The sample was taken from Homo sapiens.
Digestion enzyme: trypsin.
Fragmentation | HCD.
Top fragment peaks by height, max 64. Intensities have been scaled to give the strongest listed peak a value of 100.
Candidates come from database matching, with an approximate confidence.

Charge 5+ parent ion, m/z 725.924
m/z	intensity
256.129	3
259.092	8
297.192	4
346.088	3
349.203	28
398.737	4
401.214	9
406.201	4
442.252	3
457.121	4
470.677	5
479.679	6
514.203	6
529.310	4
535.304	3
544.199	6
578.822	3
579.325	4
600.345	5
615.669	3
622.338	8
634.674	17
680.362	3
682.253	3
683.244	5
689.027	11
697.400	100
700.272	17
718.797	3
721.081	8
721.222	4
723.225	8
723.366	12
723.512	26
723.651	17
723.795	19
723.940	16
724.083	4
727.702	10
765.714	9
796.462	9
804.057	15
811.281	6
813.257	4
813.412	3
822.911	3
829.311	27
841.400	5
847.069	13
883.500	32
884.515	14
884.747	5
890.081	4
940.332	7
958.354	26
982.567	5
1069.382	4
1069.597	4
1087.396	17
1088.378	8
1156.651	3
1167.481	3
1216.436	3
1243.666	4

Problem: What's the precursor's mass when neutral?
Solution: 3624.584 Da = 5 × (m/z − 1.00728).

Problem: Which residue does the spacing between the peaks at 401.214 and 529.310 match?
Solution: The two peaks differ by 128.096; this matches lysine (K), residue mass 128.095.

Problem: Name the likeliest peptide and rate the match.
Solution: FNHDGEEEEEDDDYGSRTGSISSSVSVPAKPER
Confidence in the match: 99%
Other contenders: none close

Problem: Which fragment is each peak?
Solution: 697.400 -> y6, 883.500 -> y8, 349.203 -> y6(2+), 829.311 -> b7, 958.354 -> b8, 1087.396 -> b9, 700.272 -> b6, 634.674 -> y19(3+), 804.057 -> y23(3+), 847.069 -> y24(3+), 689.027 -> y20(3+), 765.714 -> y22(3+), 796.462 -> y7, 401.214 -> y3, 259.092 -> internal EE, 622.338 -> y12(2+), 940.332 -> b8-H2O, 479.679 -> b8(2+), 544.199 -> b9(2+), 514.203 -> b4, 600.345 -> y5, 470.677 -> b8-H2O(2+), 982.567 -> y9, 683.244 -> b6-NH3, 529.310 -> y4, 297.192 -> internal PAK, 1069.597 -> y10, 890.081 -> y25(3+), 579.325 -> y11(2+) isotope, 1069.382 -> b9-H2O, 398.737 -> y7(2+), 1243.666 -> y12, 442.252 -> y8(2+), 615.669 -> y18(3+), 578.822 -> y11(2+), 535.304 -> y10(2+), 346.088 -> internal DDD, 1216.436 -> b10, 682.253 -> b6-H2O

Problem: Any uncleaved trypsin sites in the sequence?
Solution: Yes, 1; the enzyme did not cut after R17.

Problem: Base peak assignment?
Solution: m/z 697.400: y6, the last 6 residues (PAKPER), charge 1+.